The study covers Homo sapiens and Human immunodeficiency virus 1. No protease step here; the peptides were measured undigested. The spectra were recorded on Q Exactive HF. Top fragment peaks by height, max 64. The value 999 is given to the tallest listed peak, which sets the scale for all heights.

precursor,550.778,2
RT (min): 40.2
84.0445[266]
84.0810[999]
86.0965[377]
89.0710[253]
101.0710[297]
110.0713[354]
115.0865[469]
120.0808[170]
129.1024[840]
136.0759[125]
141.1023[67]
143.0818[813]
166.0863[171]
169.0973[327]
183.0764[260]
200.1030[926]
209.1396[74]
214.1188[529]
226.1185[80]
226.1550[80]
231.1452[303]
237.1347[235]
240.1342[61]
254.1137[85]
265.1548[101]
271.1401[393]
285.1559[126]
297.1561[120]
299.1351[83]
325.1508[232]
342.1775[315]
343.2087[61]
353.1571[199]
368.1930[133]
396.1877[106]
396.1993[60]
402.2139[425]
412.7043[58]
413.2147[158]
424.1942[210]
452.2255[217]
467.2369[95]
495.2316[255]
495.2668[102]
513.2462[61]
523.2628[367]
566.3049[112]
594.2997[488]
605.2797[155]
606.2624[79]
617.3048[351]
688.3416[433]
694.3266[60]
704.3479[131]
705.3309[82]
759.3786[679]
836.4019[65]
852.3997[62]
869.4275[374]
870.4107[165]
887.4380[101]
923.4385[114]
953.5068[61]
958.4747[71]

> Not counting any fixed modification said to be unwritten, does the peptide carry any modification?
No modifications to list.

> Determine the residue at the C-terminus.
Phenylalanine (F)

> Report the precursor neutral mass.
Subtract 1.00728 from the m/z and multiply the result by 2: 1099.541 Da.

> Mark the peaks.
y1 +F (166.0863), y2 +V (265.1548), y3 +H (402.2139), y5 +SQ (617.3048), y6 +A (688.3416), y7 +A (759.3786), y8 +Q (887.4380), y9 +A (958.4747), b2 +AA (143.0818), b3 +A (214.1188), b4 +Q (342.1775), b5 +A (413.2147), b9 (836.4019), y4-NH3 (513.2462), y8-H2O (869.4275), y8-NH3 (870.4107), b4-NH3 (325.1508), b5-NH3 (396.1877), a2 (115.0865), internal-AAQ (271.1401), internal-SQH (353.1571), internal-ASQH (424.1942), internal-SQHV (452.2255), immonium Q-NH3 (84.0445), immonium Q (101.0710), immonium H (110.0713), immonium F (120.0808)

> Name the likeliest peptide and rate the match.
AAAQAASQHVF (0.99)